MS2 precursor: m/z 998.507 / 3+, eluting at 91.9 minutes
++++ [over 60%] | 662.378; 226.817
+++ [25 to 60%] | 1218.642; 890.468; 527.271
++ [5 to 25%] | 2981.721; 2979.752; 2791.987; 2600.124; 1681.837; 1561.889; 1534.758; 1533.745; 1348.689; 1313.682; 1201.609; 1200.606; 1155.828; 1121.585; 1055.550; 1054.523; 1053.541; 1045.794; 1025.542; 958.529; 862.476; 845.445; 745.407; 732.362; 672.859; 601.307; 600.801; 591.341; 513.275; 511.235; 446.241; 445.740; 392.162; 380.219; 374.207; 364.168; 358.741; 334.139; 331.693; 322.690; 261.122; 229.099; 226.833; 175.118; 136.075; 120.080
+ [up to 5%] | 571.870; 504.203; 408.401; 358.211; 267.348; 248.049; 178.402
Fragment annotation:
175.118 → y1
732.362 → y6
845.445 → y7
958.529 → y8
1121.585 → y9
1218.642 → y10
1533.745 → y13
591.341 → b3
662.378 → b4
890.468 → b6
1053.541 → b7
1200.606 → b8
1313.682 → b9
1201.609 → y10-NH3
601.307 → y10-NH3++
862.476 → a6
1025.542 → a7
229.099 → internal-PM
261.122 → internal-PY
334.139 → internal-FGE
374.207 → internal-PYL
392.162 → internal-PMY
120.080 → imm F
136.075 → imm Y
1534.758 → y13 M+1
Ranked matches:
  [TMTpro]-GQTAPMYFLFGEEPYLLNQSVER - 0.99
Chemical formula: C131[13C]7H206N30[15N]2O40S; Calculated monoisotopic mass: 2992.4965 Da; Share of listed intensity explained: 53%; Order taken from the database: G1-T3, P5-M6, G11-E13, N18-E22

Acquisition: Taxon: Bdellovibrio bacteriovorus HD100. Experimental condition: strain: HD100 and K-12 MG1655; material: cell pellet; genotype: wild type; medium: Ca/HEPES buffer. Peptides were generated by digestion with trypsin. Instrument: Orbitrap Fusion Lumos.